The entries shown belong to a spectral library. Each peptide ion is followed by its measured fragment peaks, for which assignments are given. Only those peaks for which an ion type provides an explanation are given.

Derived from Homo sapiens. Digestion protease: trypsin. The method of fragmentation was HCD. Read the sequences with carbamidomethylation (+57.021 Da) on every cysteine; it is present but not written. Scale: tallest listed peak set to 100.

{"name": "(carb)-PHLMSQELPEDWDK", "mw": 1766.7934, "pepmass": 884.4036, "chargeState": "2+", "mzs": [101.071,110.071,129.102,130.086,147.113,159.092,216.098,223.155,227.103,250.129,251.150,262.140,278.125,302.114,342.130,345.140,363.214,391.209,448.220,522.250,563.247,643.237,737.343,771.331,789.341,866.385,902.425,1031.477], "intensities": [4,85,21,9,21,24,4,9,11,8,8,19,100,5,25,7,8,33,17,10,16,20,3,6,53,6,4,3], "ion": ["Q immonium","H immonium","y1-H2O","y1-NH3","y1","W immonium","SQ internal","HL-CO internal","PE internal","a2","HL internal","y2","b2","DW internal","PED internal","SQE internal","a3","b3","y3","b4","y4","PEDWD internal","b6","y6-H2O","y6","b7","y7","y8"]}
Posterior probability: 99%